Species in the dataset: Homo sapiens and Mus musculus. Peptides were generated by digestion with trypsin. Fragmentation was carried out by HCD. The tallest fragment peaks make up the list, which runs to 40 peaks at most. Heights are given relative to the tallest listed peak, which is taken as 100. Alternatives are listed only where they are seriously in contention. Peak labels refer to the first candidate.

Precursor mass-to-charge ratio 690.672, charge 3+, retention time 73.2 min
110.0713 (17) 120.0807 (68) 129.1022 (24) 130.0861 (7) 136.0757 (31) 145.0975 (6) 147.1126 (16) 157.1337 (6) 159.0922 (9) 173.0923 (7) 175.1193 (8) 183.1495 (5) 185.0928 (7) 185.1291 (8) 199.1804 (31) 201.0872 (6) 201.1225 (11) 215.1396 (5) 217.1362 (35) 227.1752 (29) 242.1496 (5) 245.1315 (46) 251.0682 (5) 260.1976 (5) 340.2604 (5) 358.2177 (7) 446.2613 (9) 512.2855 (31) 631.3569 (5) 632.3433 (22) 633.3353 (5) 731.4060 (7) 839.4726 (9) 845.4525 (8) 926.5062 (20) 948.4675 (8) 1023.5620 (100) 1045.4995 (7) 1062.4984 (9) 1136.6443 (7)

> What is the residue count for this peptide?
The peptide has 18 residues.

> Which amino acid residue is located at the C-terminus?
K = lysine.

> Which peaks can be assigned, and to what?
y1 +K	147.1126
y2 +L	260.1976
y4 +DA	446.2613
y5 +W	632.3433
y6 +V	731.4060
y7 +N	845.4525
y8 +C	948.4675
y9 +N	1062.4984
b2 +LL	227.1752
b3 +L	340.2604
y1-H2O	129.1022
y1-NH3	130.0861
a2	199.1804
internal LA-CO	157.1337
internal LA	185.1291
internal LAG	242.1496
imm(F)	120.0807
imm(Y)	136.0757
imm(W)	159.0922

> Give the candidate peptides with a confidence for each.
1. LLLAGYDDFNCNVWDALK | 99%